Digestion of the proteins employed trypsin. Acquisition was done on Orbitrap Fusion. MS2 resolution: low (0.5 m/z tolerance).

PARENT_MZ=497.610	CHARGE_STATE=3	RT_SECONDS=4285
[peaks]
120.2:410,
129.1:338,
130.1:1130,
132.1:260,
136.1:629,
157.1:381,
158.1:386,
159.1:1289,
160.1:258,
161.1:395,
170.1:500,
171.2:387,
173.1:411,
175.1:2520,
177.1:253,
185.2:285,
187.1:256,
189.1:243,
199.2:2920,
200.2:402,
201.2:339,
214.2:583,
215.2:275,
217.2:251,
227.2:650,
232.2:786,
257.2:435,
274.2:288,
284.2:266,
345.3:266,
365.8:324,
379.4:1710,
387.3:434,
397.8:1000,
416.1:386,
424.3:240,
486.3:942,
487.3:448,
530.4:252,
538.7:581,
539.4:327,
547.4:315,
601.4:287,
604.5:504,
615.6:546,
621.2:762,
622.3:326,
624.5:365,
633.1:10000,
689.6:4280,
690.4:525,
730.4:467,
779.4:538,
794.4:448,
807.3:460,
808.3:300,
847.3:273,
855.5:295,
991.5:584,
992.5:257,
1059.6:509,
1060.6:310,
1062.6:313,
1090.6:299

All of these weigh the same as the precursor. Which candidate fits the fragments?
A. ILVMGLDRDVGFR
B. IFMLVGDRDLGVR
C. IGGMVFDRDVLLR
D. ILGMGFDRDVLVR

Answer: D
Matching the b and y ions to the spectrum gives 5 for A, 6 for B, 7 for C and 12 for D.

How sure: 99%
Identified fragments:
* 633.1 = y11(2+)
* 689.6 = y12(2+)
* 199.2 = a2
* 175.1 = y1
* 379.4 = y6(2+)
* 486.3 = y4
* 227.2 = b2
* 604.5 = y10(2+)
* 257.2 = y2-NH3
* 120.2 = imm. F
* 158.1 = y1-NH3
* 274.2 = y2
* 284.2 = b3